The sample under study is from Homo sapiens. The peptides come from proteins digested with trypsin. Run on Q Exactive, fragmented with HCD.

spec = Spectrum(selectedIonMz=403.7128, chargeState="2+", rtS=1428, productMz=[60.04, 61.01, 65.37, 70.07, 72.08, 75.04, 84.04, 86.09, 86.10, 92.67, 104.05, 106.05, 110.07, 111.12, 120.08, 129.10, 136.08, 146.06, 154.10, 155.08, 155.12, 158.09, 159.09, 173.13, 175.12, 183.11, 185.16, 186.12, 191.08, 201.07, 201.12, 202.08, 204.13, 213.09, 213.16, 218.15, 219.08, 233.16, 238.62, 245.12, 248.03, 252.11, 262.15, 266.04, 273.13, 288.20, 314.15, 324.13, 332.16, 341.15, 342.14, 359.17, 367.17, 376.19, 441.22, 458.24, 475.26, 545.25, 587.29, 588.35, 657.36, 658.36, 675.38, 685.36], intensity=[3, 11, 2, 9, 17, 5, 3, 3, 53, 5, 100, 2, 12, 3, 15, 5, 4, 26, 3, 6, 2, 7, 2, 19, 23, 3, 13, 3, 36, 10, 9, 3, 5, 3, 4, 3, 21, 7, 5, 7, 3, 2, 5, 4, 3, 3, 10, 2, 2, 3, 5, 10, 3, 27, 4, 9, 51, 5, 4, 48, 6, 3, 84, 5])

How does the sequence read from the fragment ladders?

The precursor at m/z 403.7128 with charge 2+ has a neutral mass of 805.411 Da.

The y series is read from the C-terminus and starts from water plus a proton (19.018):
y1 175.12: +156.10 = R
y2 262.15: +87.03 = S
y3 376.19: +114.04 = N
y4 475.26: +99.07 = V
y5 588.35: +113.09 = L/I
y6 675.38: +87.03 = S
Going from the last y ion to the whole peptide (MH+): 131.04 = M

b-ion ladder, read starting at the N-terminus, from a single proton (1.007):
b2 219.08: +218.07 = maybe A + M(+15.99), or M + S; order not shown
b3 332.16: +113.08 = L/I

Peptide match MSLVNSR; calc. mass 805.412 Da. The steps do not tell L from I, so the letters chosen there are not shown by the ladders.

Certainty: confident, 99%
Peak labels: 60.04 = immonium S | 72.08 = immonium V | 86.10 = immonium L/I | 104.05 = immonium M | 158.09 = y1-NH3 | 173.13 = int SL-CO | 175.12 = y1 | 183.11 = int SL-H2O | 185.16 = int LV-CO | 191.08 = a2 | 201.07 = b2-H2O | 201.12 = int SL | 202.08 = int NS | 213.16 = int LV | 219.08 = b2 | 245.12 = y2-NH3 | 262.15 = y2 | 314.15 = b3-H2O | 332.16 = b3 | 359.17 = y3-NH3 | 376.19 = y3 | 475.26 = y4 | 588.35 = y5 | 657.36 = y6-H2O | 658.36 = y6-NH3 | 675.38 = y6